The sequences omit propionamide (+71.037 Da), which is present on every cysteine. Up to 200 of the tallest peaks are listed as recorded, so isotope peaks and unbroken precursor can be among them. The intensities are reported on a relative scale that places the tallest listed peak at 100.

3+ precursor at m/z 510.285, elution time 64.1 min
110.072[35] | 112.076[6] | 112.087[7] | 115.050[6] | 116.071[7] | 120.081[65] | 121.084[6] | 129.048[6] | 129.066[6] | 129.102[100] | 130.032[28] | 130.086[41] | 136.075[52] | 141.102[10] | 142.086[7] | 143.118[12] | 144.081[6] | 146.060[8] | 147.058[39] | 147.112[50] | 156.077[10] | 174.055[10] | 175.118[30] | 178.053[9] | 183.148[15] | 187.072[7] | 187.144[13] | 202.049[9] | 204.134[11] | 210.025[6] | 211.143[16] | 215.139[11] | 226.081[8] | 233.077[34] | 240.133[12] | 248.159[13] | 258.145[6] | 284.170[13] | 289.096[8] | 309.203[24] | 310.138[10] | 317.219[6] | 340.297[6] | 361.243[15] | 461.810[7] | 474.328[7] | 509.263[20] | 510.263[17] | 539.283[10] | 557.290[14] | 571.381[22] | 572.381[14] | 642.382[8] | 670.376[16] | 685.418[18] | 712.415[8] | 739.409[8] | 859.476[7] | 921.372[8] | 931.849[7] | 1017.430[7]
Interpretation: KELEGICNPIITK [confident]
Modifications: only the fixed ones; Formula: C67H117N17O21S; Monoisotopic mass: 1527.8331 Da; Explained intensity: 36%; Cleavages seen: 9 of 12; Precursor neutral mass: 1527.833 Da; Residues the ladder does not order: K1-E2, L3-G5
Fragment annotation:
mz,ion
116.071,y2-NH3++
129.102,y1-H2O
130.086,y1-NH3
147.112,y1
240.133,b2-H2O
248.159,y2
258.145,b2
361.243,y3
474.328,y4
539.283,b5-H2O
557.290,b5
571.381,y5
572.381,y5 isotope
642.382,a6
670.376,b6
685.418,y6
859.476,y7

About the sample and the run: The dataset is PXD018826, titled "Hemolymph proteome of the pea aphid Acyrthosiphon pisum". The sample was obtained from Acyrthosiphon pisum. Sample details: strain: LL01; material: hemolymph; extract: hemolymph supernatant, 2D gel spot, trypsin digest; fraction: 2D gel spot 7. Enzyme: trypsin. Tandem mass spectra were obtained on Q Exactive.